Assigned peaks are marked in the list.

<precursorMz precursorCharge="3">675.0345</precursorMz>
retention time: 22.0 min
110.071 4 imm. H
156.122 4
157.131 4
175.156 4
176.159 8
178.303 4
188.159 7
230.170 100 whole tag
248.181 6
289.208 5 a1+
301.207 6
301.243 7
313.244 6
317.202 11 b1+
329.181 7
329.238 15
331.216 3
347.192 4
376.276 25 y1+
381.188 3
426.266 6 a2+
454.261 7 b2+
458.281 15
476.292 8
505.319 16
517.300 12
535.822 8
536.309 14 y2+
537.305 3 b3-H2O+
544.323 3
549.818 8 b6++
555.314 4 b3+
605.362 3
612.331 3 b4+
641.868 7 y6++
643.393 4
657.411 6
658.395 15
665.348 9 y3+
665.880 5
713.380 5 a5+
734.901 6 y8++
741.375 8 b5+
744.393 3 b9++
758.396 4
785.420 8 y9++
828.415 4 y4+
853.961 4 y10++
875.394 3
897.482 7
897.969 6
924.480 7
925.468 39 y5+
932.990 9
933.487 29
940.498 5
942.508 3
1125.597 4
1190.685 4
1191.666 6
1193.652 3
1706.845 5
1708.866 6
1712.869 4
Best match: [TMT6plex]-SHTGEK[TMT6plex]PYEC[Carbamidomethyl]K[TMT6plex] (0.99)
Modified residues: a TMT 6/10/11-plex tag on the N-terminus, a TMT 6/10/11-plex tag on K6, carbamidomethylation on C10 and a TMT 6/10/11-plex tag on K11
Molecular formula: C80[13C]12H146N19[15N]3O26S
Precursor mass error: +0.2 ppm
Bond coverage: 10 of 10
Precursor neutral mass: 2022.082 Da
Order taken from the database: none

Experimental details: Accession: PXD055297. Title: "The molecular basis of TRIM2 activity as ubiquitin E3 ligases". Organisms in this study: Homo sapiens and Mus musculus. The sample: method: TMT isobaric labelling, high pH reversed-phase fractionation, nanoLC-MS/MS DDA; fraction: fraction 11. Peptides were produced with trypsin as the protease. Fragmentation type: HCD.